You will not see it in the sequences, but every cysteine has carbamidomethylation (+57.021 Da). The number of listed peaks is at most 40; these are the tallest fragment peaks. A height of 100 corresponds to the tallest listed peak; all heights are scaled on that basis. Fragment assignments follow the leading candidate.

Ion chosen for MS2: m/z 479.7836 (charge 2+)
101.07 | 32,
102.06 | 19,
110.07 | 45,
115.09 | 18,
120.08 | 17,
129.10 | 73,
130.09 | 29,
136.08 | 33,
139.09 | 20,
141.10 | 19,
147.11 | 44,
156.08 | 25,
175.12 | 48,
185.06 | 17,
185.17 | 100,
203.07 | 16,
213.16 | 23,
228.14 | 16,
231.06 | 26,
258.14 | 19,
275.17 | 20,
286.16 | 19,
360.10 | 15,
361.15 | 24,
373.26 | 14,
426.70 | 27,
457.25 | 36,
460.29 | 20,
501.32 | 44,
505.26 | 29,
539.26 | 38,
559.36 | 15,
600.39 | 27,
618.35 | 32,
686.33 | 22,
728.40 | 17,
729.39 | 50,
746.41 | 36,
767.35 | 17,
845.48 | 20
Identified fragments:
147.11 → y1 +K
275.17 → y2 +Q
505.26 → y4 +TE
618.35 → y5 +L
746.41 → y6 +Q
845.48 → y7 +V
213.16 → b2 +IV
129.10 → y1-H2O
130.09 → y1-NH3
258.14 → y2-NH3
728.40 → y6-H2O
185.17 → a2
101.07 → imm. Q
102.06 → imm. E
Likeliest peptide: IVQLTEQK, probability 0.99
Modifications: none | Molecular formula: C42H75N11O14 | Mass error: +3.3 ppm | Share of listed intensity explained: 42% | Bond coverage: 6 of 7 | Neutral mass: 957.553 Da | Residues whose order the peaks leave open: T5-E6

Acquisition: The sample was sourced from Bombyx mori. Sample details: material: whole animal; time: pupa, day 3 post-pupation; stage: pupa. The enzyme used for digestion was trypsin. Recorded with HCD fragmentation (instrument: Orbitrap Exploris 480).